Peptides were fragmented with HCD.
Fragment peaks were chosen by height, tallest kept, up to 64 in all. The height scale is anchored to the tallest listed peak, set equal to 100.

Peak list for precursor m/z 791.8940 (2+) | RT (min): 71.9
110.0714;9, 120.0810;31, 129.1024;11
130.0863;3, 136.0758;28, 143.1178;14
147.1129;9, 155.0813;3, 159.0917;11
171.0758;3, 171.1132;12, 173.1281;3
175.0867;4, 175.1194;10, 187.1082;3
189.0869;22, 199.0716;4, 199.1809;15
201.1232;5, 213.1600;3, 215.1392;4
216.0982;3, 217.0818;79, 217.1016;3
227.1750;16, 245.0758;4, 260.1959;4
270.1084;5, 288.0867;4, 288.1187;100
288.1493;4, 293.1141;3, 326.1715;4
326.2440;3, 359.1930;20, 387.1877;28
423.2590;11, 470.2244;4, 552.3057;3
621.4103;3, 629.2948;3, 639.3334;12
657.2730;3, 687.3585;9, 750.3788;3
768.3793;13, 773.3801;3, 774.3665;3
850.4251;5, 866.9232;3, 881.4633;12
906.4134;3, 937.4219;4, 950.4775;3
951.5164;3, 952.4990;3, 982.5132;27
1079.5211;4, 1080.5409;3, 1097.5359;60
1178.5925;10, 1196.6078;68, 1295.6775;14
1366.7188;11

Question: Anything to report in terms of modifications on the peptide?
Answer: None to report.

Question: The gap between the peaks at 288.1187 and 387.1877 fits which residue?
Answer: Observed difference: 99.0690. Matching residue: valine (V). Residue mass: 99.0684.

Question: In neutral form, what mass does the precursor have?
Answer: That works out to 1581.773 Da: (m/z − 1.00728) × 2.

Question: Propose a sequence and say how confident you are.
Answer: SEAVVDTLESEYLK
Probability: 0.99

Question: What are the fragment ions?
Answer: y1 = 147.11; y2 = 260.20; y3 = 423.26; y4 = 552.31; y5 = 639.33; y6 = 768.38; y7 = 881.46; y8 = 982.51; y9 = 1097.54; y10 = 1196.61; y11 = 1295.68; y12 = 1366.72; b2 = 217.08; b3 = 288.12; b4 = 387.19; y1-H2O = 129.10; y1-NH3 = 130.09; y6-H2O = 750.38; y9-H2O = 1079.52; y10-H2O = 1178.59; b2-H2O = 199.07; b3-H2O = 270.11; a2 = 189.09; a4 = 359.19; internal AV-CO = 143.12; internal AV = 171.11; internal TL = 215.14; internal EY = 293.11; immonium Y = 136.08

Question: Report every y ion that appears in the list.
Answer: y1, y2, y3, y4, y5, y6, y7, y8, y9, y10, y11 and y12.

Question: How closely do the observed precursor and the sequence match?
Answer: The error is -2.5 ppm relative to the theoretical m/z of 791.8960.

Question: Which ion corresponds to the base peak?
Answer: That's b3 at m/z 288.1187, in other words the first 3 residues (SEA), charge 1+.

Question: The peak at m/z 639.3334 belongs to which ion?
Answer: That's y5 at m/z 639.3334, in other words the last 5 residues (SEYLK), charge 1+.